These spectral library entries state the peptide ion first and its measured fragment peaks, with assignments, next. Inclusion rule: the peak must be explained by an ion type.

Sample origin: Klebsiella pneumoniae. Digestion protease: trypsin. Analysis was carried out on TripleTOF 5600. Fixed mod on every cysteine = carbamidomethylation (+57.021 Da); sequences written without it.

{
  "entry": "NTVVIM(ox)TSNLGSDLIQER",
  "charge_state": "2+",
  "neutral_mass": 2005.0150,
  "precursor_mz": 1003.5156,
  "mass": [175.119, 188.104, 198.088, 201.124, 216.098, 261.128, 287.171, 297.155, 298.137, 304.162, 315.167, 414.234, 432.221, 545.309, 658.390, 917.470, 1030.546, 1144.599, 1231.619, 1332.677, 1415.718, 1528.795],
  "height": [483, 68, 369, 157, 730, 93, 290, 599, 86, 125, 999, 363, 454, 128, 649, 891, 381, 316, 375, 669, 614, 383],
  "assignment": ["y_1", "a_2", "b_2-18", "TV internal", "b_2", "IM(ox) internal", "a_3", "b_3-18", "b_3-17", "y_2", "b_3", "b_4", "y_3", "y_4", "y_5", "y_8", "y_9", "y_10", "y_11", "y_12", "y_13-64", "y_14-64"]
}
Match confidence: 0.99

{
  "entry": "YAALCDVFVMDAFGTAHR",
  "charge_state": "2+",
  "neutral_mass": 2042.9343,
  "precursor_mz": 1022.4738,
  "mass": [175.119, 207.113, 235.107, 276.065, 306.144, 375.132, 389.147, 460.190, 541.285, 688.357, 759.391, 874.420, 1005.457, 1104.523, 1251.590, 1350.653, 1465.714],
  "height": [802, 202, 867, 171, 787, 142, 120, 139, 183, 137, 934, 180, 566, 667, 999, 173, 351],
  "assignment": ["y_1", "a_2", "b_2", "CD internal", "b_3", "CDV internal", "LCD internal", "ALCD internal", "y_5", "y_6", "y_7", "y_8", "y_9", "y_10", "y_11", "y_12", "y_13"]
}
Match confidence: 0.99